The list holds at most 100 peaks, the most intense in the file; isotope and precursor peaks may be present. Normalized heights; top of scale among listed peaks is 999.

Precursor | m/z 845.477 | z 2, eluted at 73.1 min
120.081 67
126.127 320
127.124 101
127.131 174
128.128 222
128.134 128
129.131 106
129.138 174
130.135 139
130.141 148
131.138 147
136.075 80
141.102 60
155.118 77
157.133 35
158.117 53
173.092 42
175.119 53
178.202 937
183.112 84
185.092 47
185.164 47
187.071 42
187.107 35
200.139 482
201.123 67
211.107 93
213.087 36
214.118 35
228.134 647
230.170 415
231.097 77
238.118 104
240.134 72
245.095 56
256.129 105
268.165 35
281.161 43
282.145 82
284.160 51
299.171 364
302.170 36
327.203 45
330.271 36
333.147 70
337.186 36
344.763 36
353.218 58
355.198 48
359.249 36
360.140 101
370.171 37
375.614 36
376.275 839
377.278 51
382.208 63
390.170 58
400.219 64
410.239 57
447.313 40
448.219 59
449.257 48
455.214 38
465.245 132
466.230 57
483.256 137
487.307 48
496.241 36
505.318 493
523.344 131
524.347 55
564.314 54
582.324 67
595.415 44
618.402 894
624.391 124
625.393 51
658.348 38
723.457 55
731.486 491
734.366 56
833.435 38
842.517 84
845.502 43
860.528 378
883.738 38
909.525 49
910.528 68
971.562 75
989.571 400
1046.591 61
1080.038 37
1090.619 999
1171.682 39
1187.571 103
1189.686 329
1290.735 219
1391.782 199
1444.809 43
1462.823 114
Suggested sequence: NLATTVTEEILEK[TMT6plex] (0.99)
Mods: a TMT 6/10/11-plex tag on K13
Formula: C71[13C]4H129N16[15N]O26
Intensity explained: 73%
Bond coverage: 11 of 12
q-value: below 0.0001
Protein: Heterogeneous nuclear ribonucleoprotein Q (Hnrnpr, Q8VHM5)
Order not shown by the fragments: N1-L2
Peak annotations: reporter ion = 126.127, reporter ion = 127.124, reporter ion = 127.131, reporter ion = 128.128, reporter ion = 128.134, reporter ion = 129.131, reporter ion = 129.138, reporter ion = 130.135, reporter ion = 130.141, reporter ion = 131.138, int(AT) = 173.092, int(TV-H2O) = 183.112, a2 = 200.139, int(TV) = 201.123, b2-NH3 = 211.107, int(TE-H2O) = 213.087, b2 = 228.134, intact tag = 230.170, int(TE) = 231.097, b3-H2O = 281.161, b3-NH3 = 282.145, int(TTV-H2O) = 284.160, b3 = 299.171, int(TTV) = 302.170, y1-NH3 = 359.249, int(TEE) = 360.140, y1 = 376.275, y1 iso1 = 377.278, b4-H2O = 382.208, b4 = 400.219, b5-H2O = 483.256, y2-H2O = 487.307, y2 = 505.318, b6-H2O = 582.324, y3 = 618.402, y4 = 731.486, y5-H2O = 842.517, y5 = 860.528, y6-H2O = 971.562, y6 = 989.571, y7 = 1090.619, y8-H2O = 1171.682, y8 = 1189.686, y9 = 1290.735, y10 = 1391.782, y11-H2O = 1444.809, y11 = 1462.823

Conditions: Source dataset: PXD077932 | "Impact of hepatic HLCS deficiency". Sample source (organism): Mus musculus. Recorded for this sample: run type: fraction series; material: liver; genotype: Hlcs floxed; time: 24 h fasted; tmt mix: eGFP-injected control and iCre-injected Hlcs liver knockout; fraction: 21. Digestion protease: trypsin. Acquisition details: instrument Orbitrap Fusion Lumos, fragmentation HCD.